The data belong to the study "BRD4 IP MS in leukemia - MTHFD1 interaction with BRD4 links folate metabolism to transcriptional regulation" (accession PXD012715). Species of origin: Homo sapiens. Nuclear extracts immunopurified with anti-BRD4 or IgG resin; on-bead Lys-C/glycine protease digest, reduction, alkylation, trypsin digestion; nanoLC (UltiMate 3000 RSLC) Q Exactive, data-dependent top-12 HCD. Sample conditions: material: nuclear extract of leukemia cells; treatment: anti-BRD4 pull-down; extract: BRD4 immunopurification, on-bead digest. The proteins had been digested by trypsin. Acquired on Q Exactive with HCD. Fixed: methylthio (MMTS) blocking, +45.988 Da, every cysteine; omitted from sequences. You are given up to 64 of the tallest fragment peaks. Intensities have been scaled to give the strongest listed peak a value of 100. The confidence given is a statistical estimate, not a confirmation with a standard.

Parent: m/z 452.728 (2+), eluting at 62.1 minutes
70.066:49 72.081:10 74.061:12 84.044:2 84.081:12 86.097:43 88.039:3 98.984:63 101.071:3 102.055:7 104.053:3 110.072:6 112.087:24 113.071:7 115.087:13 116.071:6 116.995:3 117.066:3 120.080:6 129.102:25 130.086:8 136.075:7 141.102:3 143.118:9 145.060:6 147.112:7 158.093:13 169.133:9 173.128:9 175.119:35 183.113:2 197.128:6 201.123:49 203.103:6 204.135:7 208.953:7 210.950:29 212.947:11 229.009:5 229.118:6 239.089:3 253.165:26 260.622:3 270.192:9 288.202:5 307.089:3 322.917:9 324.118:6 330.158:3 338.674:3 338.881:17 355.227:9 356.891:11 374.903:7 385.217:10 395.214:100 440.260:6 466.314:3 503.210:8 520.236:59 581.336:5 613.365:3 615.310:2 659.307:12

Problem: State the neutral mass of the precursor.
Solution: It is 903.441 Da, since (m/z − 1.00728) × 2 gives that value.

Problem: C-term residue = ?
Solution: Arginine (R)

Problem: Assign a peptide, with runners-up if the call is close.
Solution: DIRPVCR
Assignment confidence: strong, 95%
Not ruled out: none found

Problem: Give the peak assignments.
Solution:
70.066 imm(P)
72.081 imm(V)
86.097 imm(L/I)
88.039 a1
112.087 imm(R-NH3)
158.093 y1-NH3
169.133 PV-CO internal
175.119 y1
197.128 PV internal
201.123 a2
229.118 b2
260.622 y4++
270.192 IR internal
307.089 y2-NH3
324.118 y2
330.158 y5-NH3++
338.674 y5++
385.217 b3
395.214 y6++
466.314 IRPV internal
503.210 y4-NH3
520.236 y4
581.336 b5
659.307 y5-NH3

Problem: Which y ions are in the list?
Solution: y1, y2, y4, y5 and y6.